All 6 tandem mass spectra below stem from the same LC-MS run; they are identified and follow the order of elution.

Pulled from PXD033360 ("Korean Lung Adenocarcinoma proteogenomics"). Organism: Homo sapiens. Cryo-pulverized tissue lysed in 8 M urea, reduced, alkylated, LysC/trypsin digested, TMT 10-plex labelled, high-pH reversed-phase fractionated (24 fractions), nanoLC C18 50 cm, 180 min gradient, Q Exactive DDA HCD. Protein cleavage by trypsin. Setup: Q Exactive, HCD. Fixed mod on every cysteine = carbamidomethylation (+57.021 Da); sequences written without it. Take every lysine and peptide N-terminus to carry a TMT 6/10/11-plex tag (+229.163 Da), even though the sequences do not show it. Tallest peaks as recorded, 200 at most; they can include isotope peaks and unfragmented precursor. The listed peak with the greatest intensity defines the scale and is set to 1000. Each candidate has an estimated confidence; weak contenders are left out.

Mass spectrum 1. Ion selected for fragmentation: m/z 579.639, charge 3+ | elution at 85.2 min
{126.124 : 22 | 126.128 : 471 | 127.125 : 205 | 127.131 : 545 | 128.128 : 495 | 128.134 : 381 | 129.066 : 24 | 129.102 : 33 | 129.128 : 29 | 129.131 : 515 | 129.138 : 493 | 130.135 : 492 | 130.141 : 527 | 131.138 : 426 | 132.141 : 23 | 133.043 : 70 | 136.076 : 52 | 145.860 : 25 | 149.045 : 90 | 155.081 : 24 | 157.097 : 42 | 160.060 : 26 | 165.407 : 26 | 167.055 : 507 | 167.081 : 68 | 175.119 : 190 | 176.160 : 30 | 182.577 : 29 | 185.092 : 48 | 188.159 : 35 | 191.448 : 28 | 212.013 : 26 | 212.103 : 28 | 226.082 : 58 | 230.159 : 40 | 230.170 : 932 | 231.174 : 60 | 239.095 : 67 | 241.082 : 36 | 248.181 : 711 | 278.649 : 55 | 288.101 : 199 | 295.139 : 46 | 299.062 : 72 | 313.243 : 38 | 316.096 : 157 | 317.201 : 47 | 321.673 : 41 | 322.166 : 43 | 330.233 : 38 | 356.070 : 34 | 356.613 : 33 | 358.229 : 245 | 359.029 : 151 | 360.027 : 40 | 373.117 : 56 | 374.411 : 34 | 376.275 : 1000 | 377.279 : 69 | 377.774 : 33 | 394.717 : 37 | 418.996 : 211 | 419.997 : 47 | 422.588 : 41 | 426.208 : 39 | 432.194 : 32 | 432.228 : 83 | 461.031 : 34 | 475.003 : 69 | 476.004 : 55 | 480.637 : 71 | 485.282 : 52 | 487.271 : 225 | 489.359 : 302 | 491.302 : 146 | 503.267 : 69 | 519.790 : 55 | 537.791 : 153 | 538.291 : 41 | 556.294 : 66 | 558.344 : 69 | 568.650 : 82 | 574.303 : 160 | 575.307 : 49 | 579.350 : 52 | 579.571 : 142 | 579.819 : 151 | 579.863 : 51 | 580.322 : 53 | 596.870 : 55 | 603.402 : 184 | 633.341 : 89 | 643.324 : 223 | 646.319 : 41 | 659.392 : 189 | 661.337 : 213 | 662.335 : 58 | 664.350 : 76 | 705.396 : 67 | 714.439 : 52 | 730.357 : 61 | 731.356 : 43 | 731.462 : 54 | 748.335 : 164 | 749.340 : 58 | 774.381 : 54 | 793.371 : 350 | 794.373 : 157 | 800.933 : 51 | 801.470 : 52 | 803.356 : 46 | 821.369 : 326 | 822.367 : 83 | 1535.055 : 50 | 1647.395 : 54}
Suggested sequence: QESSCPSQNLK picked at isotope +1 (99%)
Matched intensity: 61% | Residues the ladder does not order: P6-S7
Identified fragments:
376.275  y1 +K
489.359  y2 +L
603.402  y3 +N
731.462  y4 +Q
358.229  b1 +Q
487.271  b2 +E
574.303  b3 +S
661.337  b4 +S
821.369  b5 +C
714.439  y4-NH3
801.470  y5-NH3
556.294  b3-H2O
643.324  b4-H2O
803.356  b5-H2O
330.233  a1
633.341  a4
793.371  a5
133.043  imm. C(cam)
230.170  tag ion
126.124  reporter ion
126.128  reporter ion
127.125  reporter ion
127.131  reporter ion
128.128  reporter ion
128.134  reporter ion
129.128  reporter ion
129.131  reporter ion
129.138  reporter ion
130.135  reporter ion
130.141  reporter ion
131.138  reporter ion
132.141  reporter ion iso1
231.174  tag ion iso1
377.279  y1 iso1
575.307  b3 iso1
662.335  b4 iso1
794.373  a5 iso1
822.367  b5 iso1

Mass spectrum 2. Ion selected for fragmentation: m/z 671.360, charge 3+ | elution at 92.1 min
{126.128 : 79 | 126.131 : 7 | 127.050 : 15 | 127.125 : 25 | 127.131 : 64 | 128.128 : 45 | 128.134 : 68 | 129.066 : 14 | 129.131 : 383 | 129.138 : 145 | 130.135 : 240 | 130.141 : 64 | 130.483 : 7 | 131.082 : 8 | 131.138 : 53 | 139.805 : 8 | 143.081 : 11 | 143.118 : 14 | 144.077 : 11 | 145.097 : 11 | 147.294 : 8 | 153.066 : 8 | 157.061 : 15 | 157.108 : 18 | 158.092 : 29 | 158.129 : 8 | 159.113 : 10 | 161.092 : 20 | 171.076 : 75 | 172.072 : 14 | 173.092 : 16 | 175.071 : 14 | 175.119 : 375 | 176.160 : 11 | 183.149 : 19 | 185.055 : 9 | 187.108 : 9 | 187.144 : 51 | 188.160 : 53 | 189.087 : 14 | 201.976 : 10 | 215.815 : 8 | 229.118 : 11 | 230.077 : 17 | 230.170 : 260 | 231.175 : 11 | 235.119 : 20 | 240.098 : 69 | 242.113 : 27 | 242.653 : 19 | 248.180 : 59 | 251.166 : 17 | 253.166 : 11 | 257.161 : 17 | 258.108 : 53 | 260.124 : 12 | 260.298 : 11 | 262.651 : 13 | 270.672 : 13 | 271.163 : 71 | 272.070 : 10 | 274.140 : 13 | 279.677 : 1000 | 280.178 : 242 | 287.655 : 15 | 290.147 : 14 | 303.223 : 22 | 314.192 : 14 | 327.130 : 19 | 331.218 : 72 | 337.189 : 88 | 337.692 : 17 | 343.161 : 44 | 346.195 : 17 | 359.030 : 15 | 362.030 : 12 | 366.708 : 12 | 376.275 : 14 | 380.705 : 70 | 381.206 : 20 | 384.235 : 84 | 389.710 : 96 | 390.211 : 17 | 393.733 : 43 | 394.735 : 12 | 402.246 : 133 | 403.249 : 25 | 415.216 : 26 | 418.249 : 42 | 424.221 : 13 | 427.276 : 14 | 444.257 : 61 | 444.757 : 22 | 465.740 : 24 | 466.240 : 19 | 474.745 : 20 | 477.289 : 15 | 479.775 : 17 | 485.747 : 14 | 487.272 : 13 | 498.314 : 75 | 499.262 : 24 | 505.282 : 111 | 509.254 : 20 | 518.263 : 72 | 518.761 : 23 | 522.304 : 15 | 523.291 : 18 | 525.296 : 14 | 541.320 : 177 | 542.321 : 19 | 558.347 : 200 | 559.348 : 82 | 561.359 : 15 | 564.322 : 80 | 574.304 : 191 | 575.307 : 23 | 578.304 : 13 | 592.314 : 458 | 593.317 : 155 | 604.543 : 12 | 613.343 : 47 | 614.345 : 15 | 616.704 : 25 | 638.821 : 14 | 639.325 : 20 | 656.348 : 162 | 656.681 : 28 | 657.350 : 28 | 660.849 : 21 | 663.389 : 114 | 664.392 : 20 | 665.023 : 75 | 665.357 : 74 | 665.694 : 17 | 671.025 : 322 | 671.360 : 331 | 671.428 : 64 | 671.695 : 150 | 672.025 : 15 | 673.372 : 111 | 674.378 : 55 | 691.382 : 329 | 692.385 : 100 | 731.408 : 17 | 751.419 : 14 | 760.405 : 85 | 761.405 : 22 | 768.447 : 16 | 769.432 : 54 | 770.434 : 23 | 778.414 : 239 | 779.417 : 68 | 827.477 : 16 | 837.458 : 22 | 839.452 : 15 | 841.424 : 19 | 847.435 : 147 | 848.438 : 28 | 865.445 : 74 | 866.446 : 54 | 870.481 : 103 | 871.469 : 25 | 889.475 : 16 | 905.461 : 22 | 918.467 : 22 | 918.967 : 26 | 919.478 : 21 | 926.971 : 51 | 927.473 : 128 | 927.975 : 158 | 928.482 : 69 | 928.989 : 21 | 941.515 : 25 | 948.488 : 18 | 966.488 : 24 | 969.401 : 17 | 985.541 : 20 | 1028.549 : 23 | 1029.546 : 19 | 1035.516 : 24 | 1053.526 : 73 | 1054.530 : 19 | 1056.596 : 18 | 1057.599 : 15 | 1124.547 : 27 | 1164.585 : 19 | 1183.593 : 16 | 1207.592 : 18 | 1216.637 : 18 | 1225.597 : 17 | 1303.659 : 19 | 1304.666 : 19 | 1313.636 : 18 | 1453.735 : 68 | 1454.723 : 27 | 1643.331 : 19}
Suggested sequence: TSSSVSSTSATIN(+0.98)GGLRR picked at isotope +1 (90%)
Matched intensity: 77% | Residues the ladder does not order: G15-R17
Identified fragments:
175.119  y1 +R
251.166  y4++ +GLR
558.347  y5 +G
279.677  y5++
673.372  y6 +N(+0.98)
337.189  y6++
393.733  y7++ +I
444.257  y8++ +T
479.775  y9++ +A
523.291  y10++ +S
660.849  y13++ +SST
331.218  b1 +T
418.249  b2 +S
505.282  b3 +S
592.314  b4 +S
691.382  b5 +V
778.414  b6 +S
865.445  b7 +S
966.488  b8 +T
1053.526  b9 +S
157.108  y1-H2O
158.092  y1-NH3
314.192  y2-NH3
427.276  y3-NH3
242.653  y4-NH3++
541.320  y5-NH3
271.163  y5-NH3++
656.348  y6-NH3
769.432  y7-NH3
870.481  y8-NH3
941.515  y9-NH3
1028.549  y10-NH3
1216.637  y12-NH3
1303.659  y13-NH3
487.272  b3-H2O
574.304  b4-H2O
760.405  b6-H2O
847.435  b7-H2O
948.488  b8-H2O
1035.516  b9-H2O
1207.592  b11-H2O
303.223  a1
477.289  a3
564.322  a4
663.389  a5
665.023  parent-H2O+++
671.025  parent+++
145.097  AT-CO internal
157.061  SS-H2O internal
159.113  SV-CO internal
161.092  ST-CO internal
171.076  ST-H2O internal
173.092  AT internal
175.071  SS internal
187.108  SV internal
189.087  ST internal
229.118  IN(+0.98) internal
230.077  N(+0.98)GG internal
242.113  TSA-H2O internal
260.124  TSA internal
274.140  SSV internal
343.161  IN(+0.98)GG internal
384.235  GGLR internal
230.170  tag ion
126.128  reporter ion
126.131  reporter ion
127.125  reporter ion
127.131  reporter ion
128.128  reporter ion
128.134  reporter ion
129.131  reporter ion
129.138  reporter ion
130.135  reporter ion
130.141  reporter ion
131.138  reporter ion
231.175  tag ion iso1
280.178  y5++ iso1
337.692  y6++ iso1
444.757  y8++ iso1
542.321  y5-NH3 iso1
559.348  y5 iso1
575.307  b4-H2O iso1
593.317  b4 iso1
657.350  y6-NH3 iso1
664.392  a5 iso1
665.357  parent-H2O+++ iso1
665.694  parent-H2O+++ iso2
671.360  parent+++ iso1
671.695  parent+++ iso2
672.025  parent+++ iso3
674.378  y6 iso1
692.385  b5 iso1
761.405  b6-H2O iso1
770.434  y7-NH3 iso1
779.417  b6 iso1
848.438  b7-H2O iso1
866.446  b7 iso1
1029.546  y10-NH3 iso1
1054.530  b9 iso1
1304.666  y13-NH3 iso1

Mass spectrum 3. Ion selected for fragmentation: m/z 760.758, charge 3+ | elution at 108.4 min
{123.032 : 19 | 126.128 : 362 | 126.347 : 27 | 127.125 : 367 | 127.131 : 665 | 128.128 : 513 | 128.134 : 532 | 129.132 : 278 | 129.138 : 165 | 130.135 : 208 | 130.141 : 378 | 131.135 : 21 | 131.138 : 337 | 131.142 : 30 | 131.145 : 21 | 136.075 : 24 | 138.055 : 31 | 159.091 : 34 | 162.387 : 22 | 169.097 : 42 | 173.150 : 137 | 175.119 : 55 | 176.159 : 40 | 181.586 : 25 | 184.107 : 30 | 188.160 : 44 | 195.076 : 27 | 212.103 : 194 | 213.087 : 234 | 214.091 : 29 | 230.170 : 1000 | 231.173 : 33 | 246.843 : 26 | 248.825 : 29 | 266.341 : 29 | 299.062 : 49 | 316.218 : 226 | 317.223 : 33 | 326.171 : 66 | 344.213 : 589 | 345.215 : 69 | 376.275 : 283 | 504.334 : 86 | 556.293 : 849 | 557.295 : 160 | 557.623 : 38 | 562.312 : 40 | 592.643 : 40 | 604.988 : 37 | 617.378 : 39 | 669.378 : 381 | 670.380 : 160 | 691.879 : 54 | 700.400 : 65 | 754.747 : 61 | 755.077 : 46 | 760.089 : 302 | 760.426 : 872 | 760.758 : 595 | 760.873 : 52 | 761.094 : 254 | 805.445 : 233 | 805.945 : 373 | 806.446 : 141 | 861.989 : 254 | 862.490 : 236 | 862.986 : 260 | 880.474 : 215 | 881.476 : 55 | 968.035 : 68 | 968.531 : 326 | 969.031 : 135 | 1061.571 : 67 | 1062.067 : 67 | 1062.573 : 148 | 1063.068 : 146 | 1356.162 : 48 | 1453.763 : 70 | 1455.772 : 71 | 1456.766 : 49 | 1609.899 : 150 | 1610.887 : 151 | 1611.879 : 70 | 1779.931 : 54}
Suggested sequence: NPDIPNPALAQREEQK picked at isotope +2 (90%)
Matched intensity: 86% | Residues the ladder does not order: P2-D3, P5-N6, P7-E14
Identified fragments:
376.275  y1 +K
504.334  y2 +Q
1609.899  y12
805.445  y12++
861.989  y13++ +I
968.035  y15++ +PD
344.213  b1 +N
556.293  b3 +PD
669.378  b4 +I
880.474  b6 +PN
316.218  a1
760.089  parent+++
169.097  PA internal
184.107  PN-CO internal
212.103  PN internal
213.087  PD internal
326.171  PDI internal
230.170  tag ion
126.128  reporter ion
127.125  reporter ion
127.131  reporter ion
128.128  reporter ion
128.134  reporter ion
129.132  reporter ion
129.138  reporter ion
130.135  reporter ion
130.141  reporter ion
131.135  reporter ion
131.138  reporter ion
131.142  reporter ion
131.145  reporter ion
214.091  PD internal iso1
231.173  tag ion iso1
317.223  a1 iso1
345.215  b1 iso1
557.295  b3 iso1
670.380  b4 iso1
760.426  parent+++ iso1
760.758  parent+++ iso2
761.094  parent+++ iso3
805.945  y12++ iso1
806.446  y12++ iso2
862.490  y13++ iso1
862.986  y13++ iso2
881.476  b6 iso1
968.531  y15++ iso1
969.031  y15++ iso2

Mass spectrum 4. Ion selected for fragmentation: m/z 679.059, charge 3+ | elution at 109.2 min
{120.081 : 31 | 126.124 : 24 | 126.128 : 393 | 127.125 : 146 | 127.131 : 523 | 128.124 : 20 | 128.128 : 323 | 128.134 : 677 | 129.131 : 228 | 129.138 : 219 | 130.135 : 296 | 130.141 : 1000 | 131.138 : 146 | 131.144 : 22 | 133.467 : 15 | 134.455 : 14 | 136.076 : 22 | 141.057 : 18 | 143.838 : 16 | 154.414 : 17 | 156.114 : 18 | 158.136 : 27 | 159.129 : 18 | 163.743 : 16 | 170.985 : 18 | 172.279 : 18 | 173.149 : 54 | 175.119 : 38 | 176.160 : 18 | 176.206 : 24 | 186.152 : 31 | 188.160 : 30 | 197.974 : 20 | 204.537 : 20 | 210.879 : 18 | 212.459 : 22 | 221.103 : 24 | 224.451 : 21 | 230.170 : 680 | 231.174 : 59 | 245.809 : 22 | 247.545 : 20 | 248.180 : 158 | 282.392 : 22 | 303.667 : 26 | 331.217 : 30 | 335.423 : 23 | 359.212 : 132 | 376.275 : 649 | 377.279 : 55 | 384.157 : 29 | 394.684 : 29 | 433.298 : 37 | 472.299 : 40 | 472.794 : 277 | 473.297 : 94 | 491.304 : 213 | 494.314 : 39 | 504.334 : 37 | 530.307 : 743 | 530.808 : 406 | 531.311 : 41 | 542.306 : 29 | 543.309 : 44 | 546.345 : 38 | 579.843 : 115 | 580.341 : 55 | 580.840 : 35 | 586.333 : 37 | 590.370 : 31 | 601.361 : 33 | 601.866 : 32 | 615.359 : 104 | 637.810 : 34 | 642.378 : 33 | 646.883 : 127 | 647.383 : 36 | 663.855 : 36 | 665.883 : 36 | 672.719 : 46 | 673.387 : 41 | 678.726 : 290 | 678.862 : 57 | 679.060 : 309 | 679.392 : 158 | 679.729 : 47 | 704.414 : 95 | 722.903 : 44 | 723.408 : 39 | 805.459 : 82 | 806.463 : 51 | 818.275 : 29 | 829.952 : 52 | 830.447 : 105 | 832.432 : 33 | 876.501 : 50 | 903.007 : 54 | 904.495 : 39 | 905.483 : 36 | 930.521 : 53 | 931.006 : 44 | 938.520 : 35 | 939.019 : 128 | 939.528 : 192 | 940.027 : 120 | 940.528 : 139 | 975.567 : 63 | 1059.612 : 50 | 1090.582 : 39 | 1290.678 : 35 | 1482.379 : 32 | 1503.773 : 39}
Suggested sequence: EIKDDVATNVDK picked at isotope +1 (99%)
Matched intensity: 78% | Residues the ladder does not order: K3-D4
Identified fragments:
376.275  y1 +K
491.304  y2 +D
590.370  y3 +V
704.414  y4 +N
805.459  y5 +T
876.501  y6 +A
975.567  y7 +V
1090.582  y8 +D
359.212  b1 +E
472.299  b2 +I
472.794  b4++ +KD
1059.612  b5 +D
530.307  b5++
579.843  b6++ +V
615.359  b7++ +A
665.883  b8++ +T
722.903  b9++ +N
829.952  b11++ +VD
331.217  a1
672.719  parent-H2O+++
678.726  parent+++
230.170  tag ion
126.124  reporter ion
126.128  reporter ion
127.125  reporter ion
127.131  reporter ion
128.124  reporter ion
128.128  reporter ion
128.134  reporter ion
129.131  reporter ion
129.138  reporter ion
130.135  reporter ion
130.141  reporter ion
131.138  reporter ion
131.144  reporter ion
231.174  tag ion iso1
377.279  y1 iso1
473.297  b4++ iso1
530.808  b5++ iso1
531.311  b5++ iso2
580.341  b6++ iso1
580.840  b6++ iso2
679.060  parent+++ iso1
679.392  parent+++ iso2
679.729  parent+++ iso3
723.408  b9++ iso1
806.463  y5 iso1
830.447  b11++ iso1

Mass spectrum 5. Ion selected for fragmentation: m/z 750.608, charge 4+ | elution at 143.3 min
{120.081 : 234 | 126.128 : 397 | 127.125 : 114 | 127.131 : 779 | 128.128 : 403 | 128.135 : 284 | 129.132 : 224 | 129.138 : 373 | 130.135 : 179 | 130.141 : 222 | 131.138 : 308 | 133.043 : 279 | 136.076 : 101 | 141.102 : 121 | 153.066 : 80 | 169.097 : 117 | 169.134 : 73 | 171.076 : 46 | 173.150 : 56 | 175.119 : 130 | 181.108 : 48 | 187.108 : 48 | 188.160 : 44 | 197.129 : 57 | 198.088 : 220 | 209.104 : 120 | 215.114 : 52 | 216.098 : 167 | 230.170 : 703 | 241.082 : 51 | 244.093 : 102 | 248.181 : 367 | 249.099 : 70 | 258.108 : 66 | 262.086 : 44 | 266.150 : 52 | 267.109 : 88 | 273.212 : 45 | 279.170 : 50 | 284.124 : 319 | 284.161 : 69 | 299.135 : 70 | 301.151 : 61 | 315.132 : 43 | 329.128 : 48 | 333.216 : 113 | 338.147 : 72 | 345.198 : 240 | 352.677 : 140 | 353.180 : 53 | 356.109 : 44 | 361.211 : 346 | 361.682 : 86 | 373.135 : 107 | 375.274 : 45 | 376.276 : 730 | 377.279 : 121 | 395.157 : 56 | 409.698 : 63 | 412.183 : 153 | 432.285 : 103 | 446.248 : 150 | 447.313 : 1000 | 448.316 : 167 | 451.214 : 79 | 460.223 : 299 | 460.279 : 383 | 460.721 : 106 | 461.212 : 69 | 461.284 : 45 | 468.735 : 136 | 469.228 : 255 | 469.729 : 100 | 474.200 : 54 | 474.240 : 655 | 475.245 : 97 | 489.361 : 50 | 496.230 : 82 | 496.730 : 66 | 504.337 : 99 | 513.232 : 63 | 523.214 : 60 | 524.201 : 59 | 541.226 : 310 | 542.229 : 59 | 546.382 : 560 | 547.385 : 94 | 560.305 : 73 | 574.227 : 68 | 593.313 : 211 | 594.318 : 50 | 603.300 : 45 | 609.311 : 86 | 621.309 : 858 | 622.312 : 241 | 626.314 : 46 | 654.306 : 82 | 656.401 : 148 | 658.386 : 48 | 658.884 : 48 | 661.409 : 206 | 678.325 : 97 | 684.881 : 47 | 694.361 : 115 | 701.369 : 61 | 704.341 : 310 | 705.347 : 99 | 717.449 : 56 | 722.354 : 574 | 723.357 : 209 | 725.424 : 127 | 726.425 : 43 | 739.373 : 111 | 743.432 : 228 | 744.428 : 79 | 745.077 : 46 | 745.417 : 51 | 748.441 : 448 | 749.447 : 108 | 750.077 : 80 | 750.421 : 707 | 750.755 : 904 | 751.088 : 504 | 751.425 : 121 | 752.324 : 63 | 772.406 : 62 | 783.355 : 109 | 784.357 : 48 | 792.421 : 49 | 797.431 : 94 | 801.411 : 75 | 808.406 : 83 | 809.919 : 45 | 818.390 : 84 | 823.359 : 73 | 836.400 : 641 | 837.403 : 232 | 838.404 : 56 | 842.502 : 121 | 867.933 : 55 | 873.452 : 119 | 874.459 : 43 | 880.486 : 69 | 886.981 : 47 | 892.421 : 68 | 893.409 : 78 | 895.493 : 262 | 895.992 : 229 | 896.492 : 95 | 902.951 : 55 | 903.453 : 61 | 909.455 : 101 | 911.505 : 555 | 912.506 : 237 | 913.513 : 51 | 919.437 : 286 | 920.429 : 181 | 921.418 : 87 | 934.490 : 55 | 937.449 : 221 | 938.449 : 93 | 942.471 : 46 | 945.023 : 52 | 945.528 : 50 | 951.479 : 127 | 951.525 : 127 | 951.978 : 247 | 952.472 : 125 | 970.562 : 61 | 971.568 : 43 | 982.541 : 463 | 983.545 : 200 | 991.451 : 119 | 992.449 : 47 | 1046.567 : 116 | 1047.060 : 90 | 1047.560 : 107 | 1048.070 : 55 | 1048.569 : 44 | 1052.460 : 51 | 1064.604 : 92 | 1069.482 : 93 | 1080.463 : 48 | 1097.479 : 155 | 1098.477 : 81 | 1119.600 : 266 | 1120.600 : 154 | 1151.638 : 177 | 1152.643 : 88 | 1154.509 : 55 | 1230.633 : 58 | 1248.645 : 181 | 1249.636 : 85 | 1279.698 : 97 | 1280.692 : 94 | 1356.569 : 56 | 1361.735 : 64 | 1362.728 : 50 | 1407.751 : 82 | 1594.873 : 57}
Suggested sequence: DEFTNTCPADQEIEHAYSDVAK picked at isotope +1 (98%)
Matched intensity: 62% | Residues the ladder does not order: A9-D10, Q11-E12
Identified fragments:
376.276  y1 +K
447.313  y2 +A
546.382  y3 +V
661.409  y4 +D
748.441  y5 +S
911.505  y6 +Y
982.541  y7 +A
1119.600  y8 +H
560.305  y8++
1248.645  y9 +E
1361.735  y10 +I
809.919  y12++ +QE
902.951  y14++ +AD
951.479  y15++ +P
345.198  b1 +D
474.240  b2 +E
621.309  b3 +F
722.354  b4 +T
836.400  b5 +N
937.449  b6 +T
1097.479  b7 +C
1230.633  y9-H2O
801.411  y12-NH3++
942.471  y15-H2O++
603.300  b3-H2O
704.341  b4-H2O
818.390  b5-H2O
919.437  b6-H2O
446.248  a2
593.313  a3
694.361  a4
808.406  a5
909.455  a6
1069.482  a7
141.102  PA-CO internal
169.097  PA internal
181.108  HA-CO internal
198.088  TN-H2O internal
209.104  HA internal
216.098  TN internal
244.093  DQ internal
249.099  EH-H2O internal
258.108  QE internal
262.086  TC internal
267.109  EH internal
284.124  PAD internal
315.132  ADQ internal
329.128  CPA internal
338.147  EHA internal
373.135  DQE internal
412.183  PADQ internal
541.226  PADQE internal
654.306  PADQEI internal
120.081  imm. F
133.043  imm. C(cam)
136.076  imm. Y
230.170  tag ion
126.128  reporter ion
127.125  reporter ion
127.131  reporter ion
128.128  reporter ion
128.135  reporter ion
129.132  reporter ion
129.138  reporter ion
130.135  reporter ion
130.141  reporter ion
131.138  reporter ion
377.279  y1 iso1
448.316  y2 iso1
475.245  b2 iso1
542.229  PADQE internal iso1
547.385  y3 iso1
594.318  a3 iso1
622.312  b3 iso1
705.347  b4-H2O iso1
723.357  b4 iso1
749.447  y5 iso1
837.403  b5 iso1
838.404  b5 iso2
903.453  y14++ iso1
912.506  y6 iso1
913.513  y6 iso2
938.449  b6 iso1
951.978  y15++ iso1
952.472  y15++ iso2
983.545  y7 iso1
1098.477  b7 iso1
1120.600  y8 iso1
1362.728  y10 iso1

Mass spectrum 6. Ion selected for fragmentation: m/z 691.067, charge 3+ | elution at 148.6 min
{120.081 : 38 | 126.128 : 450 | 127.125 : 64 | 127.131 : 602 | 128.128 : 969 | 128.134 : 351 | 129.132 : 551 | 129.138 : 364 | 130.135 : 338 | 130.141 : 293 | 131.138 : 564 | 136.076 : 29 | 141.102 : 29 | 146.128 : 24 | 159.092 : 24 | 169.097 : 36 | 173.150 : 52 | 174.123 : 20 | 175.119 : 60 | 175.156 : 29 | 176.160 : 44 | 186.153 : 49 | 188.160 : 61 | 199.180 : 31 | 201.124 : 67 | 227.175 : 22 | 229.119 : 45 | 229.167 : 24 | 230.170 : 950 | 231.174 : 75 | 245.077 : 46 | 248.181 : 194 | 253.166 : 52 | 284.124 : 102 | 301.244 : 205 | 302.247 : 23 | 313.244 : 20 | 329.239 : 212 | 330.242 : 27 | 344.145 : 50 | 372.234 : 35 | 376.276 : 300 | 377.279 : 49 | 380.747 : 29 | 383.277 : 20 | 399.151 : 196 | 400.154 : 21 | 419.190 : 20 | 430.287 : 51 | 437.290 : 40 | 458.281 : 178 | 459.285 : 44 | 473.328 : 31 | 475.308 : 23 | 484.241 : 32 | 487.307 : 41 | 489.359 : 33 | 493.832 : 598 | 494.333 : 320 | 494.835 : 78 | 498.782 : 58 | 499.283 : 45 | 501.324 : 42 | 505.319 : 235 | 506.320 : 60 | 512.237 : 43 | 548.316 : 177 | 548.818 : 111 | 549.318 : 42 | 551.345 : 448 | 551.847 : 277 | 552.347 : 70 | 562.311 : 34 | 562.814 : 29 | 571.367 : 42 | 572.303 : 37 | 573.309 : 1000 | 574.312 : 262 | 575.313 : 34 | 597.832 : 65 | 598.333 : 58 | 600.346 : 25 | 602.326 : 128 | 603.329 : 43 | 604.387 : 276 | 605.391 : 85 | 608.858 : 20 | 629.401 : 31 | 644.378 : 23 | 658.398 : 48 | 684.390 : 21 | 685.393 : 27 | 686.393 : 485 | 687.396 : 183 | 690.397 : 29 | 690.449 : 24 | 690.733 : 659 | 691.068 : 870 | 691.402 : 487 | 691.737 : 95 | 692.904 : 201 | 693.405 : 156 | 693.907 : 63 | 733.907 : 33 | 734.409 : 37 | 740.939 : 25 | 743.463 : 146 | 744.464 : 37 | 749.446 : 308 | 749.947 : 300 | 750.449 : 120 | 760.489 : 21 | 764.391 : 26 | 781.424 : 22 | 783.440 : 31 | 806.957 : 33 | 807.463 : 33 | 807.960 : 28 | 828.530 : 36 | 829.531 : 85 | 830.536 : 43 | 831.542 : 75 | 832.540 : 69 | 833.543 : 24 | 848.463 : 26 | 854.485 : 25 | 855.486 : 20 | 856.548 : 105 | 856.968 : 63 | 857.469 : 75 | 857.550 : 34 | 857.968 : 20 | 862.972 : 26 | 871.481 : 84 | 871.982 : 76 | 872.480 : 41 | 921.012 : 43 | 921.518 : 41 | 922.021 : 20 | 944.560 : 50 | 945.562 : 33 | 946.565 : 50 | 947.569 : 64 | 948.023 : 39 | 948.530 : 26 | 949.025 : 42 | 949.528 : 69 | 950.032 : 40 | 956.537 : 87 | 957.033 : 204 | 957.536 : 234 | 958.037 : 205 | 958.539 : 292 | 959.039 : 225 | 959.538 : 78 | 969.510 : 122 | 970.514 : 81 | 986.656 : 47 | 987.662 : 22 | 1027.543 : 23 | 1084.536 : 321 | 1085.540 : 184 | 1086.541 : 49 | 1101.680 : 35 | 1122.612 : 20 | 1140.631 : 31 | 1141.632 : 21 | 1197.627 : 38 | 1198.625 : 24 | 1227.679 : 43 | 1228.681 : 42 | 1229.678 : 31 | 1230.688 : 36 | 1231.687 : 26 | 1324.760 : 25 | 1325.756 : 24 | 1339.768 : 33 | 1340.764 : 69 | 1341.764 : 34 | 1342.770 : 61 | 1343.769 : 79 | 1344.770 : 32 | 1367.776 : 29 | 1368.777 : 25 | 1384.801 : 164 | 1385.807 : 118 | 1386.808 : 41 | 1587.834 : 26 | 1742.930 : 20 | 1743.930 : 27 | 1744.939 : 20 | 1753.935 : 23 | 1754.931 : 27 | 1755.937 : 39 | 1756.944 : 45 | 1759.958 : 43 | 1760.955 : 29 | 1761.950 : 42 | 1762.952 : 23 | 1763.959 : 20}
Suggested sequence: VEDLPADDILRVEK picked at isotope +1 (99%)
Matched intensity: 77% | Residues the ladder does not order: none
Identified fragments:
376.276  y1 +K
505.319  y2 +E
253.166  y2++
604.387  y3 +V
760.489  y4 +R
380.747  y4++
437.290  y5++ +L
986.656  y6 +I
493.832  y6++
1101.680  y7 +D
551.345  y7++
608.858  y8++ +D
644.378  y9++ +A
1384.801  y10 +P
692.904  y10++
749.446  y11++ +L
806.957  y12++ +D
871.481  y13++ +E
329.239  b1 +V
458.281  b2 +E
573.309  b3 +D
686.393  b4 +L
783.440  b5 +P
854.485  b6 +A
969.510  b7 +D
1084.536  b8 +D
1197.627  b9 +I
733.907  b11++ +LR
487.307  y2-H2O
743.463  y4-NH3
372.234  y4-NH3++
856.548  y5-NH3
600.346  y8-NH3++
1367.776  y10-NH3
684.390  y10-NH3++
740.939  y11-NH3++
862.972  y13-NH3++
301.244  a1
430.287  a2
658.398  a4
690.733  parent+++
141.102  PA-CO internal
169.097  PA internal
199.180  IL-CO internal
201.124  DL-CO internal
227.175  IL internal
229.119  DL internal
245.077  ED internal
284.124  PAD internal
344.145  DDI internal
383.277  ILR internal
399.151  PADD internal
512.237  PADDI internal
230.170  tag ion
126.128  reporter ion
127.125  reporter ion
127.131  reporter ion
128.128  reporter ion
128.134  reporter ion
129.132  reporter ion
129.138  reporter ion
130.135  reporter ion
130.141  reporter ion
131.138  reporter ion
231.174  tag ion iso1
302.247  a1 iso1
330.242  b1 iso1
377.279  y1 iso1
400.154  PADD internal iso1
459.285  b2 iso1
494.333  y6++ iso1
494.835  y6++ iso2
506.320  y2 iso1
551.847  y7++ iso1
552.347  y7++ iso2
574.312  b3 iso1
575.313  b3 iso2
605.391  y3 iso1
687.396  b4 iso1
691.068  parent+++ iso1
691.402  parent+++ iso2
691.737  parent+++ iso3
693.405  y10++ iso1
693.907  y10++ iso2
734.409  b11++ iso1
744.464  y4-NH3 iso1
749.947  y11++ iso1
750.449  y11++ iso2
807.463  y12++ iso1
807.960  y12++ iso2
855.486  b6 iso1
857.550  y5-NH3 iso1
871.982  y13++ iso1
872.480  y13++ iso2
970.514  b7 iso1
987.662  y6 iso1
1085.540  b8 iso1
1086.541  b8 iso2
1198.625  b9 iso1
1368.777  y10-NH3 iso1
1385.807  y10 iso1
1386.808  y10 iso2